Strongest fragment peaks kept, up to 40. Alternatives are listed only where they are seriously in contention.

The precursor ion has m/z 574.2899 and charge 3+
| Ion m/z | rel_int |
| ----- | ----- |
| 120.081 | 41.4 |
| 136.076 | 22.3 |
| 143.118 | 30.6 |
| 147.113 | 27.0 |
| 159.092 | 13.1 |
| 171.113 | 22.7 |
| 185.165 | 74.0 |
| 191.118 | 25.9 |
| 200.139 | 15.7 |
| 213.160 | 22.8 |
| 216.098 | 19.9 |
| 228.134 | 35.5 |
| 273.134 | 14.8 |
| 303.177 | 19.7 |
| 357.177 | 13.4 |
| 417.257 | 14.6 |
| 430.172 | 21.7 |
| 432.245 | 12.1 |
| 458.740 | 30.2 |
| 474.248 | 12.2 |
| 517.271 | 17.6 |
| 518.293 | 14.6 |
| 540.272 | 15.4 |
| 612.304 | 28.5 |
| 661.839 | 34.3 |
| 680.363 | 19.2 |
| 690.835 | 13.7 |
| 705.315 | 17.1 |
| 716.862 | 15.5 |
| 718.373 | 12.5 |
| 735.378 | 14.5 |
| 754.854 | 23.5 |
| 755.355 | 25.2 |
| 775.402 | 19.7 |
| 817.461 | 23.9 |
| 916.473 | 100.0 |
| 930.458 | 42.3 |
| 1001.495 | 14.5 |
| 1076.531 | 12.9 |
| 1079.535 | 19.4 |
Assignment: VLENWYPTAEAGKDK (90%)
Mods: none; Formula: C78H117N19O25; Backbone bonds with an ion: 6 of 14; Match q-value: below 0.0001; Observed mass: 1719.848 Da; Stretches of unproven order: V1-L2, E3-W5, P7-T8, A9-E10, A11-D14
Peak identities: 916.47 (y9); 185.17 (a2); 458.74 (y9++); 147.11 (y1); 755.36 (y13++ 13C); 754.85 (y13++); 213.16 (b2); 136.08 (imm(Y)); 430.17 (int. ENW); 1079.54 (y10); 540.27 (y10++); 518.29 (y5); 357.18 (int. LEN); 159.09 (imm(W)); 718.37 (y7)

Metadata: The sample was sourced from Chlamydomonas reinhardtii. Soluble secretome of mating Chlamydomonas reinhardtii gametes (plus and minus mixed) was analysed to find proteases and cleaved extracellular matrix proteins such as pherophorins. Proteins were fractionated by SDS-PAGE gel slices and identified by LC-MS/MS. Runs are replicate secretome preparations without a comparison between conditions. Experimental condition: material: soluble secretome of mating gametes; extract: SDS-PAGE gel slice, tryptic digest. enzyme=trypsin. Data acquired on Orbitrap Fusion.